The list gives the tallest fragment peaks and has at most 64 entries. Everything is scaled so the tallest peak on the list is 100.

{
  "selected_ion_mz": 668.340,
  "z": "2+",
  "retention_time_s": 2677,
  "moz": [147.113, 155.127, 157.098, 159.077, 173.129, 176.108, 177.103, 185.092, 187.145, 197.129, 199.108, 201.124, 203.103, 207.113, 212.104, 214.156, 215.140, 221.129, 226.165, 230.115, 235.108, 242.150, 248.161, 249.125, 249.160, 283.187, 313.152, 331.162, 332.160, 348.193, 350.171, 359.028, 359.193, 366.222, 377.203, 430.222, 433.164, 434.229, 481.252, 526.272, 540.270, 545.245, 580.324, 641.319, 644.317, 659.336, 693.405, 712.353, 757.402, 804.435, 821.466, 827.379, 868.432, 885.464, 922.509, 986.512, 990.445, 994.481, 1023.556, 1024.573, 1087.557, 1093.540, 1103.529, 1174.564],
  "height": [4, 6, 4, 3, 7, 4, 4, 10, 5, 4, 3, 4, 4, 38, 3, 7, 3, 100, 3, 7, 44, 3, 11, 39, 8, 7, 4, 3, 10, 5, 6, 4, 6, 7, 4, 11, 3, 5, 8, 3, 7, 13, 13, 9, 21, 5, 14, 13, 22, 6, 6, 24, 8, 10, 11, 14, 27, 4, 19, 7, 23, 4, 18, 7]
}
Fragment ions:
- 155.127: y1 +K[Label:13C(6)15N(2)]
- 226.165: y2 +A
- 283.187: y3 +G
- 430.222: y4 +M[Oxidation]
- 545.245: y5 +D
- 644.317: y6 +V
- 757.402: y7 +L
- 885.464: y8 +Q
- 986.512: y9 +T
- 1087.557: y10 +T
- 249.125: b2 +TF
- 350.171: b3 +T
- 366.222: y4-64
- 481.252: y5-64
- 580.324: y6-64
- 693.405: y7-64
- 821.466: y8-64
- 868.432: y8-17
- 434.229: y8-18^2
- 922.509: y9-64
- 1023.556: y10-64
- 332.160: b3-18
- 221.129: a2
- 659.336: precursor-18^2
- 185.092: internal TT-18
- 203.103: internal TT
- 212.104: internal TQ-18
- 214.156: internal QL-28
- 230.115: internal TQ
- 242.150: internal QL
- 313.152: internal TTQ-18
- 331.162: internal TTQ
Hits: {"TFTTQLVDM[Oxidation]GAK[Label:13C(6)15N(2)]": "99%"}
Formula: C51[13C]6H94N12[15N]2O20S
Explained intensity: 59%
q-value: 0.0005
Order taken from the database: T1-F2

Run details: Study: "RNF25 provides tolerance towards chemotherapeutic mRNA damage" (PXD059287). The sample comes from Homo sapiens. The sample: strain: HAP1; material: cells; dose: 5 µM; time: 4 hours; extract: diGly (ubiquitin remnant) peptide enrichment. The proteins were cleaved with trypsin. These are HCD spectra acquired on Q Exactive Plus.